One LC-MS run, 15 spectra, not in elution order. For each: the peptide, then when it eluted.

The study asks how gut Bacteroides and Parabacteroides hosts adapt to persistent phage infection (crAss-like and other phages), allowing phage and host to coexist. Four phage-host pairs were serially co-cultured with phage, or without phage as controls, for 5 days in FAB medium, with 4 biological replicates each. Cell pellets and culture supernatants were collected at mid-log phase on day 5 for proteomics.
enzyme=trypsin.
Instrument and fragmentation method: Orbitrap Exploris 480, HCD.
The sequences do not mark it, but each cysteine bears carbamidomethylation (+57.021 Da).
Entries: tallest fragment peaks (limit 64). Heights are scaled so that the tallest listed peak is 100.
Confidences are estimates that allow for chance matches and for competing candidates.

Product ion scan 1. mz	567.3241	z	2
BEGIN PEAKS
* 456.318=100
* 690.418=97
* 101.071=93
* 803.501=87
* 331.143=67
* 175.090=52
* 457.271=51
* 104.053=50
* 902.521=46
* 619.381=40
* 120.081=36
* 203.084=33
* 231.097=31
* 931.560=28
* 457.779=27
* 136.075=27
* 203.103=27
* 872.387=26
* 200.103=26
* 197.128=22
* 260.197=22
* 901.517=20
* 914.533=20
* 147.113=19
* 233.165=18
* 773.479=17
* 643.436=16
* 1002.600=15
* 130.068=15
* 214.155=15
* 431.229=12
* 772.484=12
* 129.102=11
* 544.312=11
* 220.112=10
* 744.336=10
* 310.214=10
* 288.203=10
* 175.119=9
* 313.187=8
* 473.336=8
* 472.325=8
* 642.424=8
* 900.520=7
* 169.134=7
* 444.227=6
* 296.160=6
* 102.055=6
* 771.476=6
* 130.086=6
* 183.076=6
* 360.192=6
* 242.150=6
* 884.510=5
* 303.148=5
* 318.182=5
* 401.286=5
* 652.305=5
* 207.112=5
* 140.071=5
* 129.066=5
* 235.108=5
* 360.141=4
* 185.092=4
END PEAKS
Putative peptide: MAQIAYPVIK
How sure: very strong
Interpreted peaks:
147.113,y1
260.197,y2
456.318,y4
619.381,y5
690.418,y6
803.501,y7
931.560,y8
1002.600,y9
203.084,b2
331.143,b3
444.227,b4
129.102,y1-H2O
130.086,y1-NH3
914.533,y8-NH3
175.090,a2
303.148,a3
169.134,PV-CO internal
197.128,PV internal
200.103,AQ internal
207.112,AY-CO internal
214.155,QI-CO internal
235.108,AY internal
242.150,QI internal
310.214,PVI internal
313.187,AQI internal
360.192,YPV internal
431.229,AYPV internal
101.071,Q immonium
104.053,M immonium
136.075,Y immonium
Apparently also in the isolation window: TEEEGLALIR (2+, m/z 565.81): y1 175.119, b2 231.097, y2 288.203, b3 360.141, y3 401.286, y4 472.325, y7 771.476, y8 900.520
Elution time: 67.8 minutes

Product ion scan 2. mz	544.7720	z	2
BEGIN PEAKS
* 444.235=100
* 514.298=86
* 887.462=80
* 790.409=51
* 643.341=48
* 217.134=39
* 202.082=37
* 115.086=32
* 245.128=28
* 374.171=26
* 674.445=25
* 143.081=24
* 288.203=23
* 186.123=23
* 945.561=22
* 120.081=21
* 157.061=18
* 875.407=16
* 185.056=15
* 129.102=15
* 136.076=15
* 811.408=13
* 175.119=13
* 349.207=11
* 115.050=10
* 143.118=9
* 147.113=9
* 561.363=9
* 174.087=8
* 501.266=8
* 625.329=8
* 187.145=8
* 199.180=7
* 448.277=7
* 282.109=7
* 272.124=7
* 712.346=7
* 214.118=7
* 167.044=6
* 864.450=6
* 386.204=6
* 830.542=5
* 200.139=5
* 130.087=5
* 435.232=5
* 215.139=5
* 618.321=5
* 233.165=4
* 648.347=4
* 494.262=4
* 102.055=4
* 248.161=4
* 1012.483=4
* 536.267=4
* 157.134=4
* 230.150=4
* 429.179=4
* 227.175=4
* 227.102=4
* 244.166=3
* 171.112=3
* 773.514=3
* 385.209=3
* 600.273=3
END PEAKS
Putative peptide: SNPFEPEIR
How sure: very strong
Interpreted peaks:
175.119,y1
288.203,y2
514.298,y4
643.341,y5
790.409,y6
887.462,y7
444.235,y7^2
202.082,b2
625.329,y5-H2O
435.232,y7-H2O^2
185.056,b2-NH3
282.109,b3-NH3
429.179,b4-NH3
174.087,a2
217.134,PF-CO internal
227.102,EP internal
245.128,PF internal
374.171,PFE internal
102.055,E immonium
120.081,F immonium
Elution time: 59.5 minutes

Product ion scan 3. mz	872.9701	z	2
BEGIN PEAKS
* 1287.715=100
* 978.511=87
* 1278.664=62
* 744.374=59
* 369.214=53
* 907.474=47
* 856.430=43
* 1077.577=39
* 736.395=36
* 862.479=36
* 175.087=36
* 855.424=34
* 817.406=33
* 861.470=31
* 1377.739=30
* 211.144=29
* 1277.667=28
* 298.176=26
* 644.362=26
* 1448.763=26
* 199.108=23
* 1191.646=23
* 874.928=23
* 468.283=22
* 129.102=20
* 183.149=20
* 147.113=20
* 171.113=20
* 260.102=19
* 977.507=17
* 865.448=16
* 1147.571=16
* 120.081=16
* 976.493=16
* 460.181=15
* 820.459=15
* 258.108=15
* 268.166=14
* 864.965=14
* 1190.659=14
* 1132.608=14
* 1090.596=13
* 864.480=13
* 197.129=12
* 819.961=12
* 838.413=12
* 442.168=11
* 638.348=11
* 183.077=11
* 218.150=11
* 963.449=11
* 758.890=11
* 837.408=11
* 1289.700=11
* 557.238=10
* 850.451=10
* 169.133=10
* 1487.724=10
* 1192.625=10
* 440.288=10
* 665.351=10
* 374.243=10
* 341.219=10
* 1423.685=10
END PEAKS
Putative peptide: TPVAVSTIDPVFIEEK
How sure: very strong
Interpreted peaks:
147.113,y1
665.351,y5
861.470,y7
976.493,y8
1277.667,y11
199.108,b2
298.176,b3
369.214,b4
468.283,b5
129.102,y1-H2O
638.348,b7-H2O
171.113,a2
341.219,a4
440.288,a5
120.081,F immonium
Elution time: 90.2 minutes

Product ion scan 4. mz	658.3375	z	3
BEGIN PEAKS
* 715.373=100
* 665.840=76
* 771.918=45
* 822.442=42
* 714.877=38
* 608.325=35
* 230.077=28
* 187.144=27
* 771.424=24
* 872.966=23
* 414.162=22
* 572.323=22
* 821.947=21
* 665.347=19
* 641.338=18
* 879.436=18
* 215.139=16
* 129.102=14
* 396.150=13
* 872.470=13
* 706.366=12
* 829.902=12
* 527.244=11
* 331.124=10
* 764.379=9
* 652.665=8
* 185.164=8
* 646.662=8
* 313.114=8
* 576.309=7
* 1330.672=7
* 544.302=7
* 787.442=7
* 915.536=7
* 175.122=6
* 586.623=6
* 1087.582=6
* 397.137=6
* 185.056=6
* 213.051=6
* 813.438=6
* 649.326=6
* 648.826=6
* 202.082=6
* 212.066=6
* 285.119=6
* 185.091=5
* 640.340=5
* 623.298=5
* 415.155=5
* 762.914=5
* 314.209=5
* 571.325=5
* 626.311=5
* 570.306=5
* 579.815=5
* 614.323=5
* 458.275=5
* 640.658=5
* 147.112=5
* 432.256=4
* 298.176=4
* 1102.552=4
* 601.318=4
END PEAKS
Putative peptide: DNTTIVNGAGDKQNIKER
How sure: very strong
Interpreted peaks:
432.256,y3
787.442,y6
915.536,y7
458.275,y7^2
1087.582,y9
579.815,y10^2
608.325,y11^2
665.347,y12^2
714.877,y13^2
771.424,y14^2
821.947,y15^2
872.470,y16^2
230.077,b2
331.124,b3
706.366,y13-NH3^2
762.914,y14-NH3^2
813.438,y15-NH3^2
212.066,b2-H2O
213.051,b2-NH3
313.114,b3-H2O
414.162,b4-H2O
527.244,b5-H2O
626.311,b6-H2O
202.082,a2
652.665,parent-NH3^3
314.209,TIV internal
822.442,y15^2 isotope
872.966,y16^2 isotope
Elution time: 38.2 minutes

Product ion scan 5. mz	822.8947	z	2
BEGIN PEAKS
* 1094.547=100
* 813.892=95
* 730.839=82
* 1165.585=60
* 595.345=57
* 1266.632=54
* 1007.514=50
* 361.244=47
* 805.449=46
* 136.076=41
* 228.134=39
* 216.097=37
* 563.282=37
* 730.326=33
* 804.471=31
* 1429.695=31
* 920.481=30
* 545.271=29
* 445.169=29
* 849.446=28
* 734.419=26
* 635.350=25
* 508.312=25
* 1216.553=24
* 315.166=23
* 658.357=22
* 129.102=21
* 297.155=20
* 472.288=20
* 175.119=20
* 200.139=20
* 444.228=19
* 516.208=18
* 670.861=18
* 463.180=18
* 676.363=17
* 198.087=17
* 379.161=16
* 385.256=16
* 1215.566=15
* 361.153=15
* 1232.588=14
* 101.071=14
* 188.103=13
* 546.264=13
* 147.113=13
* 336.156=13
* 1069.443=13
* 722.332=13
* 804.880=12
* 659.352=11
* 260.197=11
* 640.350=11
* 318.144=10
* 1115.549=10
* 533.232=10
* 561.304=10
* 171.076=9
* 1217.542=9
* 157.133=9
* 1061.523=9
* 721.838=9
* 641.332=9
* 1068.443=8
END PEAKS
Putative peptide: QSYTASSADVYSPIR
How sure: very strong
Interpreted peaks:
175.119,y1
385.256,y3
472.288,y4
635.350,y5
734.419,y6
849.446,y7
920.481,y8
1007.514,y9
1094.547,y10
1165.585,y11
1266.632,y12
1429.695,y13
216.097,b2
379.161,b3
198.087,b2-H2O
361.153,b3-H2O
463.180,b4-NH3
533.232,b5-H2O
101.071,a1
188.103,a2
813.892,parent-H2O^2
318.144,YTA-H2O internal
336.156,YTA internal
136.076,Y immonium
Elution time: 60.8 minutes

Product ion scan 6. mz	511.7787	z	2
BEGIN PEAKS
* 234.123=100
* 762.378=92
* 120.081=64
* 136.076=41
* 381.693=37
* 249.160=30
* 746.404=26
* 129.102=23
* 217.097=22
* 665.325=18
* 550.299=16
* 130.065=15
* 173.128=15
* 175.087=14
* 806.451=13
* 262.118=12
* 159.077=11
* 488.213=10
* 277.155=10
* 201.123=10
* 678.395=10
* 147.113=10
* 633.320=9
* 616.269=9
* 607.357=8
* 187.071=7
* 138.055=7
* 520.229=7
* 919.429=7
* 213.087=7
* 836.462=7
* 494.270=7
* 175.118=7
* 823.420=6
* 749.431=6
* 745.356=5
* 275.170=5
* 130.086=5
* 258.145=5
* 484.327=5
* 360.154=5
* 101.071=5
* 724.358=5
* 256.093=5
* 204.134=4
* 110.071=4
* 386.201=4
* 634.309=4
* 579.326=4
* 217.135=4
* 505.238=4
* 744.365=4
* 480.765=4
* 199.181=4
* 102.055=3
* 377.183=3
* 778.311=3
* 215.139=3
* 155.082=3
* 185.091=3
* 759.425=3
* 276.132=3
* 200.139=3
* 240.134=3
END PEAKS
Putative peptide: YILLNSDGK
How sure: very strong
Interpreted peaks:
147.113,y1
204.134,y2
633.320,y6
746.404,y7
277.155,b2
129.102,y1-H2O
130.086,y1-NH3
249.160,a2
136.076,Y immonium
Apparently also in the isolation window: DASAALYGVR (2+, m/z 511.77): y1 175.118, b2 187.071, y4 494.270, y5 607.357, y6 678.395, y7 749.431, y8 836.462
Elution time: 56.2 minutes

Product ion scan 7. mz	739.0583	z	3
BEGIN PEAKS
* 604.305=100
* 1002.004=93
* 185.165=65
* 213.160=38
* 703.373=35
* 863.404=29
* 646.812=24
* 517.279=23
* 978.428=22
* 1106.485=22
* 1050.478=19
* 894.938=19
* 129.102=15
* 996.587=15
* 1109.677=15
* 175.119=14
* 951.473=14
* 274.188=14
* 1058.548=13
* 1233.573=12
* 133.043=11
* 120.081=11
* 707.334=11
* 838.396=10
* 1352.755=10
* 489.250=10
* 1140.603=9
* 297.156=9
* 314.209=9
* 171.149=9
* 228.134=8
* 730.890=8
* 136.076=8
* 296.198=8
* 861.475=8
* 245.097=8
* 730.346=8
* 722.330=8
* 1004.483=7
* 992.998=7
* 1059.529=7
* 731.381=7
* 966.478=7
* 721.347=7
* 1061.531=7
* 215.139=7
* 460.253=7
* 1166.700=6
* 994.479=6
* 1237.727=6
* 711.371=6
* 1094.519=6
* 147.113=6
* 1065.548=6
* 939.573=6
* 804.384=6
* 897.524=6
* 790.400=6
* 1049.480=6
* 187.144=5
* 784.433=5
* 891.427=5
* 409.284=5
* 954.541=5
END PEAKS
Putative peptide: VLTIIRENGLGADCVSGGEVR
How sure: very strong
Interpreted peaks:
175.119,y1
274.188,y2
460.253,y4
517.279,y5
604.305,y6
703.373,y7
863.404,y8
978.428,y9
1049.480,y10
1106.485,y11
838.396,y16^2
894.938,y17^2
951.473,y18^2
1002.004,y19^2
1058.548,y20^2
213.160,b2
314.209,b3
939.573,b8
996.587,b9
1109.677,b10
1166.700,b11
1237.727,b12
1352.755,b13
992.998,y19-H2O^2
296.198,b3-H2O
409.284,b4-H2O
185.165,a2
187.144,LT-CO internal
215.139,LT internal
228.134,GLG internal
133.043,C(cam) immonium
Elution time: 68.1 minutes

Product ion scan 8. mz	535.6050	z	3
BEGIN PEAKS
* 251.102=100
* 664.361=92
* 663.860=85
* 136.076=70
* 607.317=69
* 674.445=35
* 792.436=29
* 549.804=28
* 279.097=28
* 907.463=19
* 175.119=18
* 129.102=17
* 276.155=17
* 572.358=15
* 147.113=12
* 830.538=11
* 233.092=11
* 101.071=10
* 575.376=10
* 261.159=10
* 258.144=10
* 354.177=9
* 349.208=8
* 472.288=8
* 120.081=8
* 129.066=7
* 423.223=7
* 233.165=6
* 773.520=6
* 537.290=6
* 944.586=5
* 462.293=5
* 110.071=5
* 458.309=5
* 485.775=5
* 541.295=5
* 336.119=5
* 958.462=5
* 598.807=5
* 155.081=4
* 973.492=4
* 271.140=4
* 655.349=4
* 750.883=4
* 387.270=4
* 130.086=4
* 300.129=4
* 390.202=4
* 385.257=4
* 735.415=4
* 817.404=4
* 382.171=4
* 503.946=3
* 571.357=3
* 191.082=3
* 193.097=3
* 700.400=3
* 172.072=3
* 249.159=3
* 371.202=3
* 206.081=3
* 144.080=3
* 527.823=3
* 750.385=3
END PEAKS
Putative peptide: DYIDQNREVSPLR
How sure: very strong
Interpreted peaks:
175.119,y1
385.257,y3
472.288,y4
571.357,y5
700.400,y6
485.775,y8^2
549.804,y9^2
607.317,y10^2
663.860,y11^2
279.097,b2
541.295,y9-NH3^2
598.807,y10-NH3^2
655.349,y11-NH3^2
251.102,a2
101.071,Q immonium
136.076,Y immonium
664.361,y11^2 isotope
Elution time: 55.0 minutes

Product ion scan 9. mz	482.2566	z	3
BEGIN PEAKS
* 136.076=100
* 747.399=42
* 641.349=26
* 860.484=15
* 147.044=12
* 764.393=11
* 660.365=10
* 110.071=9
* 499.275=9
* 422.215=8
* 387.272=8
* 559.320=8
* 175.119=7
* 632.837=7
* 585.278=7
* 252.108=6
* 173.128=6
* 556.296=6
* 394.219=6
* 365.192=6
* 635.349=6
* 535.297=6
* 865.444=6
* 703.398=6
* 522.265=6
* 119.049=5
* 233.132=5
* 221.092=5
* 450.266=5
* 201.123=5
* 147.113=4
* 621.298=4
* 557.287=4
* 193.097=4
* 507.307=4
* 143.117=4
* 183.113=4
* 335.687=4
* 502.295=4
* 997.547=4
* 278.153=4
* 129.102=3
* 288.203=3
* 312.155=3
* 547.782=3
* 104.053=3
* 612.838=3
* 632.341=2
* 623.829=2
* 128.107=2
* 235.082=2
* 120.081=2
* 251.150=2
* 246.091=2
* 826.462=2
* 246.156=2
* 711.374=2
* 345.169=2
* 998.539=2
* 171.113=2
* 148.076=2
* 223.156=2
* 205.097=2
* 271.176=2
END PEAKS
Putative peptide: YGINHISTGDVLR
How sure: very strong
Interpreted peaks:
175.119,y1
288.203,y2
387.272,y3
502.295,y4
559.320,y5
660.365,y6
747.399,y7
860.484,y8
997.547,y9
499.275,y9^2
556.296,y10^2
612.838,y11^2
641.349,y12^2
221.092,b2
585.278,b5
271.176,y2-NH3
547.782,y10-NH3^2
632.341,y12-H2O^2
632.837,y12-NH3^2
193.097,a2
557.287,a5
143.117,GI-CO internal
171.113,GI internal
223.156,HI-CO internal
251.150,HI internal
252.108,NH internal
365.192,INH internal
422.215,GINH internal
110.071,H immonium
136.076,Y immonium
Apparently also in the isolation window: VTELFEAR (2+, m/z 482.76): b2 201.123, y2 246.156, y4 522.265, y5 635.349, y6 764.393, y7 865.444
Elution time: 56.7 minutes

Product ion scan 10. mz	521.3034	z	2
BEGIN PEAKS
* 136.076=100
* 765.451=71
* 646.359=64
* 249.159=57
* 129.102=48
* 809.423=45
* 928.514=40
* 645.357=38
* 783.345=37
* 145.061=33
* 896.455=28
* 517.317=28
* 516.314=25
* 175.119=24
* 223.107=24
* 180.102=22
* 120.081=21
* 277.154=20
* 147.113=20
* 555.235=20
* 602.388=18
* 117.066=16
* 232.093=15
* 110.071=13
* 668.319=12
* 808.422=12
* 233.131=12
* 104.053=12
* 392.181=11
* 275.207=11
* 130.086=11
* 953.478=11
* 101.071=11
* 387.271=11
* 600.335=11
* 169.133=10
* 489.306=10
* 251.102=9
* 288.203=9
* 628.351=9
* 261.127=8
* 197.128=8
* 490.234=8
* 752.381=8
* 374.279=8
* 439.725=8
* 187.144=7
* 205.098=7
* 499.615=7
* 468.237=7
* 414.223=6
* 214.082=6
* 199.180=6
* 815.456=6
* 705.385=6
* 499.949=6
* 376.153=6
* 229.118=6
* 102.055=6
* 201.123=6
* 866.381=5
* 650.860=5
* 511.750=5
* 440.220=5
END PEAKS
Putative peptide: IYYLDVKK
How sure: very strong
Interpreted peaks:
147.113,y1
275.207,y2
374.279,y3
489.306,y4
602.388,y5
765.451,y6
928.514,y7
277.154,b2
440.220,b3
129.102,y1-H2O
130.086,y1-NH3
249.159,a2
392.181,YLD internal
136.076,Y immonium
Apparently also in the isolation window: SGSYEEVLR (2+, m/z 520.26): b2 145.061, y1 175.119, b3 232.093, y2 288.203, y3 387.271, y4 516.314, y5 645.357, y6 808.422
Elution time: 49.1 minutes

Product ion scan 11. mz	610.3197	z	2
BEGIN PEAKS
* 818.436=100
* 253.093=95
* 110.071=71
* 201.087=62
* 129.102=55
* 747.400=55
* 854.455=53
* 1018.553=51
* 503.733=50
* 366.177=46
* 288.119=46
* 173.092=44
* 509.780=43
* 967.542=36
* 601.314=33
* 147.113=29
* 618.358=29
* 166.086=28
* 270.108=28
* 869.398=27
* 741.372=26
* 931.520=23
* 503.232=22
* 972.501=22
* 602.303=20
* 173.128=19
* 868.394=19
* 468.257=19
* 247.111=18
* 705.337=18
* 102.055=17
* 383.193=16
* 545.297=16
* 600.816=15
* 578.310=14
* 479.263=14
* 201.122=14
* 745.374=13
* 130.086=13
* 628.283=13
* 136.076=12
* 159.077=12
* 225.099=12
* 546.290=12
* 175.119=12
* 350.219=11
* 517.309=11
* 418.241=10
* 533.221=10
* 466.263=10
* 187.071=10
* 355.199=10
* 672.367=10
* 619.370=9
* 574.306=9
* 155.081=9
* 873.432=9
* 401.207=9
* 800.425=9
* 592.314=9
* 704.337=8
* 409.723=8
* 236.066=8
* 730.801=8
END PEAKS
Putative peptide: DHIIICPSHK
How sure: strong
Interpreted peaks:
147.113,y1
468.257,y4
628.283,y5
741.372,y6
854.455,y7
967.542,y8
253.093,b2
366.177,b3
479.263,b4
129.102,y1-H2O
130.086,y1-NH3
225.099,a2
601.314,parent-H2O^2
110.071,H immonium
Apparently also in the isolation window: AESLAETVRDK (2+, m/z 609.82): b2 201.087, b3 288.119, y3 418.241, y4 517.309, y5 618.358, y6 747.400, y7 818.436, y8 931.520, y9 1018.553
Elution time: 38.7 minutes

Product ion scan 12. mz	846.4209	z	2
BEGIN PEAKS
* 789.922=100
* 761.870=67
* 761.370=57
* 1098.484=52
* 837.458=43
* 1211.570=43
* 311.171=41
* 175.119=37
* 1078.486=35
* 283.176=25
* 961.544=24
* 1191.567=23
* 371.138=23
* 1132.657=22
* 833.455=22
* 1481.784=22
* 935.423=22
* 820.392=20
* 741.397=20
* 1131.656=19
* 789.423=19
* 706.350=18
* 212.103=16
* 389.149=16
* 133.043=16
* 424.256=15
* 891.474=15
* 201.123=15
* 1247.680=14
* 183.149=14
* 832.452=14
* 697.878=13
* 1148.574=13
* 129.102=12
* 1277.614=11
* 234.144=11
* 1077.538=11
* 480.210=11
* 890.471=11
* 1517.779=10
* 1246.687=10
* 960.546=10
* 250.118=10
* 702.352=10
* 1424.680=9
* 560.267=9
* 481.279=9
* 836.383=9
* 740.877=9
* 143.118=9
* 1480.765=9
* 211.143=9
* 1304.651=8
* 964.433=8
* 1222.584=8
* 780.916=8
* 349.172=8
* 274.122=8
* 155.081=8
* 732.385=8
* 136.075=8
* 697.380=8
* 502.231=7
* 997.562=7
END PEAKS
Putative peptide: GLPGGVIYDNPYAAER
How sure: very strong
Interpreted peaks:
175.119,y1
706.350,y6
820.392,y7
935.423,y8
1098.484,y9
1211.570,y10
1424.680,y13
761.370,y14^2
481.279,b6
143.118,a2
212.103,PGG internal
311.171,PGGV internal
424.256,PGGVI internal
136.075,Y immonium
761.870,y14^2 isotope
Apparently also in the isolation window: EVCLLNQENIMDSK (2+, m/z 846.90): y2 234.144, y3 349.172, b3 389.149, y4 480.210, b4 502.231, y7 836.383, y8 964.433, y9 1078.486, y10 1191.567, y11 1304.651
Elution time: 75.3 minutes

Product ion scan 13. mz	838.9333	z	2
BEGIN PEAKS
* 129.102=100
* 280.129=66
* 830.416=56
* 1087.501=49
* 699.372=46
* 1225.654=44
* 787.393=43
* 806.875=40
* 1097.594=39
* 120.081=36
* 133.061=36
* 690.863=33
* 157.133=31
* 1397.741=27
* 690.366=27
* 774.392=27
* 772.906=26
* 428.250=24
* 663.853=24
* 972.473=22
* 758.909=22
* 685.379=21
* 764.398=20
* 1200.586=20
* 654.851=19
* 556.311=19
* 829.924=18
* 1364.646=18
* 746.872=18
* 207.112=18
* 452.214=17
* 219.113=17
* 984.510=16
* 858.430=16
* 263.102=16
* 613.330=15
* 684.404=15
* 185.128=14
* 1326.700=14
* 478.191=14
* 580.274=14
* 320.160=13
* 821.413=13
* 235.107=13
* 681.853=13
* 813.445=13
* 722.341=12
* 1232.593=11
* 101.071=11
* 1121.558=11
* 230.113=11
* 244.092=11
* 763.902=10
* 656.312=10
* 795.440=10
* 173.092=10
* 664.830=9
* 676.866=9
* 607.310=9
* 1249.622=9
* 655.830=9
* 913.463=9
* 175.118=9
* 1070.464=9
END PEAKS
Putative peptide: ALKDQKEGNIQTAFN
How sure: very strong
Interpreted peaks:
133.061,y1
280.129,y2
452.214,y4
580.274,y5
1121.558,y10
1249.622,y11
1364.646,y12
746.872,y13^2
185.128,b2
428.250,b4
556.311,b5
684.404,b6
813.445,b7
984.510,b9
1097.594,b10
1225.654,b11
613.330,b11^2
1326.700,b12
663.853,b12^2
1397.741,b13
699.372,b13^2
772.906,b14^2
263.102,y2-NH3
1232.593,y11-NH3
795.440,b7-H2O
654.851,b12-H2O^2
690.366,b13-H2O^2
690.863,b13-NH3^2
763.902,b14-H2O^2
764.398,b14-NH3^2
157.133,a2
829.924,parent-H2O^2
830.416,parent-NH3^2
173.092,TA internal
219.113,AF internal
230.113,QT internal
244.092,DQ internal
320.160,TAF internal
101.071,Q immonium
120.081,F immonium
Elution time: 46.5 minutes

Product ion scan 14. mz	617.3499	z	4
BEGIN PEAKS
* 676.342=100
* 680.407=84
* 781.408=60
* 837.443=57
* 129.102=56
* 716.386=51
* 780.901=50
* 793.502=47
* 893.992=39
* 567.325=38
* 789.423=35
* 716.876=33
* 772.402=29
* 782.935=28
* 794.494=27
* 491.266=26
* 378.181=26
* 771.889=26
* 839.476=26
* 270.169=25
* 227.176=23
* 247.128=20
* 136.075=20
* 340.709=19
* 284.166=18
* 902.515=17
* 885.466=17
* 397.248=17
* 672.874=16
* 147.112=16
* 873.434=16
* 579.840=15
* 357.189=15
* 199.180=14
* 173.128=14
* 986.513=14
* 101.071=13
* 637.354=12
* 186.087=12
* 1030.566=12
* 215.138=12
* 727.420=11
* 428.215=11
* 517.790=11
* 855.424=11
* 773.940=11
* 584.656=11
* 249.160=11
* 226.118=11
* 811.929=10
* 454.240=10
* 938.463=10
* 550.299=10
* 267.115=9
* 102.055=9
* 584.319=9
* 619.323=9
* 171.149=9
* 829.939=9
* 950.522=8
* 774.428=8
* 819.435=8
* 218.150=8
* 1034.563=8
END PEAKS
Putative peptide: NKNPLIILESADKQLLGQICAK
How sure: very strong
Interpreted peaks:
147.112,y1
218.150,y2
378.181,y3
491.266,y4
619.323,y5
676.342,y6
789.423,y7
902.515,y8
1030.566,y9
579.840,y10^2
637.354,y11^2
672.874,y12^2
716.386,y13^2
780.901,y14^2
837.443,y15^2
893.992,y16^2
950.522,y17^2
357.189,b3
454.240,b4
567.325,b5
284.166,b5^2
680.407,b6
340.709,b6^2
793.502,b7
397.248,b7^2
782.935,b14^2
839.476,b15^2
129.102,y1-H2O
772.402,y7-NH3
771.889,y14-H2O^2
885.466,y16-NH3^2
226.118,b2-NH3
550.299,b5-NH3
773.940,b14-H2O^2
774.428,b14-NH3^2
186.087,GQ internal
199.180,LI-CO internal
227.176,LI internal
101.071,Q immonium
102.055,E immonium
781.408,y14^2 isotope
Elution time: 126.1 minutes

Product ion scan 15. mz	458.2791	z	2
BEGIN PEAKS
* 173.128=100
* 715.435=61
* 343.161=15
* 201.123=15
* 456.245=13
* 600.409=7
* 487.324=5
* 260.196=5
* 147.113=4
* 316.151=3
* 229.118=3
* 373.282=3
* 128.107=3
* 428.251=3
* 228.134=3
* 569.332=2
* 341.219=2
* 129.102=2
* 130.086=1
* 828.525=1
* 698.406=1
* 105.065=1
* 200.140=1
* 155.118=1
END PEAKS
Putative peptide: SIDINLLK
How sure: very strong
Interpreted peaks:
147.113,y1
260.196,y2
373.282,y3
487.324,y4
600.409,y5
715.435,y6
828.525,y7
201.123,b2
316.151,b3
129.102,y1-H2O
130.086,y1-NH3
698.406,y6-NH3
173.128,a2
200.140,IN-CO internal
228.134,IN internal
229.118,ID internal
341.219,INL internal
343.161,DIN internal
456.245,IDIN internal
Elution time: 73.9 minutes